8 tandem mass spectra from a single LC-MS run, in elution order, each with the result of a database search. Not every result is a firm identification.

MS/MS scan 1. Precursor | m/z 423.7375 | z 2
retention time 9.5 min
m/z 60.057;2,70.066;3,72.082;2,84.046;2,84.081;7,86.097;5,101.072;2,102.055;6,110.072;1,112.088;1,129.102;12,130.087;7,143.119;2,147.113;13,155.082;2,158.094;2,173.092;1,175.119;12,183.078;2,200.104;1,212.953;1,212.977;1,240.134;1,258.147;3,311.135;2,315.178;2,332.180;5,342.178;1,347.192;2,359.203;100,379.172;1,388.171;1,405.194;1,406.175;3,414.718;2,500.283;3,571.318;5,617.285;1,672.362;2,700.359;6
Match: RITEAEK
How sure: 25%
Ions assigned: 84.046 (imm(E-18)), 84.081 (imm(K-17)), 86.097 (imm(L/I)), 102.055 (imm(E)), 112.088 (imm(R-17)), 129.102 (y1-18), 130.087 (y1-17), 147.113 (y1), 258.147 (y2-18), 347.192 (y3), 500.283 (b4), 571.318 (b5), 672.362 (y6-18), 700.359 (b6)

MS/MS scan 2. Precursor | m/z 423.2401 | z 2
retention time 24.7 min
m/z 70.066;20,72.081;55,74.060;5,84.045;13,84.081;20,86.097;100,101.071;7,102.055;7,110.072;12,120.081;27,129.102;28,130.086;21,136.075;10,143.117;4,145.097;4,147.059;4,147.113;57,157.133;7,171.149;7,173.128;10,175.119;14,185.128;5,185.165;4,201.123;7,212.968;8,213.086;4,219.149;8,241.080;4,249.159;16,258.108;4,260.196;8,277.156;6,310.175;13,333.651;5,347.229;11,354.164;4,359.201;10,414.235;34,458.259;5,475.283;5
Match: QEIQSLK
How sure: 85%
Ions assigned: 84.045 (imm(E-18)), 84.081 (imm(K-17)), 86.097 (imm(L/I)), 101.071 (a1), 102.055 (imm(E)), 129.102 (y1-18), 130.086 (y1-17), 147.113 (y1), 173.128 (int. SL-28), 201.123 (int. SL), 241.080 (b2-17), 258.108 (b2), 260.196 (y2), 347.229 (y3), 354.164 (b3-17), 414.235 (parent-18(2+)), 458.259 (y4-17), 475.283 (y4)

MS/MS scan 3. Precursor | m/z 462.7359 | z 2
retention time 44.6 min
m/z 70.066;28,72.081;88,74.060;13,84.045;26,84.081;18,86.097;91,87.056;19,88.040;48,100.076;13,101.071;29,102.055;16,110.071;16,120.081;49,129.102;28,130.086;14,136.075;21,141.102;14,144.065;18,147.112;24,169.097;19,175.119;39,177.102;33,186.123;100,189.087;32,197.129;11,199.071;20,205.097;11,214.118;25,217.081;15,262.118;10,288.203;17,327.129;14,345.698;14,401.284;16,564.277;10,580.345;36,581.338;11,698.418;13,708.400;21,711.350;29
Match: NVFNMTAK
How sure: 50%
Ions assigned: 72.081 (imm(V)), 74.060 (imm(T)), 84.081 (imm(K-17)), 87.056 (a1), 120.081 (imm(F)), 129.102 (y1-18), 130.086 (y1-17), 147.112 (y1), 186.123 (a2), 214.118 (b2), 564.277 (y5), 711.350 (y6)

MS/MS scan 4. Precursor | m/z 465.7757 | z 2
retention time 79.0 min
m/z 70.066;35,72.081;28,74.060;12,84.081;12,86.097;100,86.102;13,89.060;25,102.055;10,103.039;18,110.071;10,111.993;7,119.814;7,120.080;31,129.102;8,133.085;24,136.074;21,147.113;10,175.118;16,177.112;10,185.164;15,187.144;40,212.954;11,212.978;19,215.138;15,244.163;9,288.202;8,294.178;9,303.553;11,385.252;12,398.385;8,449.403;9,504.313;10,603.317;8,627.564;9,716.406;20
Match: none found

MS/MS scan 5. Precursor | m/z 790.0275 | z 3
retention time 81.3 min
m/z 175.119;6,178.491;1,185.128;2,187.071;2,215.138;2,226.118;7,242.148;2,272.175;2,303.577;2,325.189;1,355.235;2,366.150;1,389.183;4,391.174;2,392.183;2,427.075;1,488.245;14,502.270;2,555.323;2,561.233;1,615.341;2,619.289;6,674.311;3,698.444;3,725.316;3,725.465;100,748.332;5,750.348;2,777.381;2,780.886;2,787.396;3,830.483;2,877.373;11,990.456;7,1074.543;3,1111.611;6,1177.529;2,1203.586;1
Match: no confident match
A peptide near this m/z would explain some peaks: GDPQYLLDSNSWIEEMPSER, charge 3, m/z 789.35; its peaks: 175.119 (y1), 488.245 (y4), 561.233 (b5), 619.289 (y5), 674.311 (b6), 748.332 (y6), 787.396 (b7), 877.373 (y7), 990.456 (y8)

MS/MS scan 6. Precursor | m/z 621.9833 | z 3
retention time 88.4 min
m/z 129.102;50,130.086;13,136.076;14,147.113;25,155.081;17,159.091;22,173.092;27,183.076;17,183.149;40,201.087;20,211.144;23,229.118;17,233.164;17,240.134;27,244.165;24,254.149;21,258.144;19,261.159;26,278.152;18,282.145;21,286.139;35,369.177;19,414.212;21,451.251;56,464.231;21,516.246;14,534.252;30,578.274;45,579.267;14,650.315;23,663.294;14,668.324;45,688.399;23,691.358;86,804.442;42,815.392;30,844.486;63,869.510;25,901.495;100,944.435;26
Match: EAVEKEFEPLLNWMK picked at isotope +1
How sure: 90%
Ions assigned: 129.102 (y1-18), 130.086 (y1-17), 147.113 (y1), 159.091 (imm(W)), 173.092 (a2), 183.076 (b2-18), 183.149 (int. PL-28), 201.087 (b2), 211.144 (int. PL), 229.118 (int. VE), 240.134 (int. EK-18), 258.144 (int. EK), 278.152 (y2), 282.145 (b3-18), 414.212 (int. LNW), 451.251 (y7(2+)), 464.231 (y3), 534.252 (int. EKEF), 578.274 (y4), 668.324 (b6-18), 691.358 (y5), 804.442 (y6), 815.392 (b7-18), 901.495 (y7), 944.435 (b8-18)

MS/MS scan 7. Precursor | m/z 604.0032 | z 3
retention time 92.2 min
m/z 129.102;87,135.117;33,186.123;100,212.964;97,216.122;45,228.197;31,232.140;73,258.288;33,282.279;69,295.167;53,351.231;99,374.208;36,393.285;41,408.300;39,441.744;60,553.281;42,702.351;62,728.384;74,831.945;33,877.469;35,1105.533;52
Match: no reliable match

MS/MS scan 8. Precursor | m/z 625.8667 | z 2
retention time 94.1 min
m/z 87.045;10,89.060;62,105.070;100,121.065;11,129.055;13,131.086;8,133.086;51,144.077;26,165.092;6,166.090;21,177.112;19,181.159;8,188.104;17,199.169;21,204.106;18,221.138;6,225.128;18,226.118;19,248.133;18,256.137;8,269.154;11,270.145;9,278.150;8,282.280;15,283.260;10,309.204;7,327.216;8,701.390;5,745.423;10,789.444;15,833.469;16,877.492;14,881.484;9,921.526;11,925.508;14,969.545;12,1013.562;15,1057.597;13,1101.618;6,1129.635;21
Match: unknown

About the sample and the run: Taxon: Bos taurus. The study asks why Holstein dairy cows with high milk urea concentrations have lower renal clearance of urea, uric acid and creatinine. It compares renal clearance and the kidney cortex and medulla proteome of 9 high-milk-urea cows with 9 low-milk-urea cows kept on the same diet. Conditions of this sample: strain: German Holstein; material: kidney cortex and medulla; medium: total mixed ration, 15% crude protein. Proteins were subjected to digestion with trypsin. Acquired on Q Exactive HF.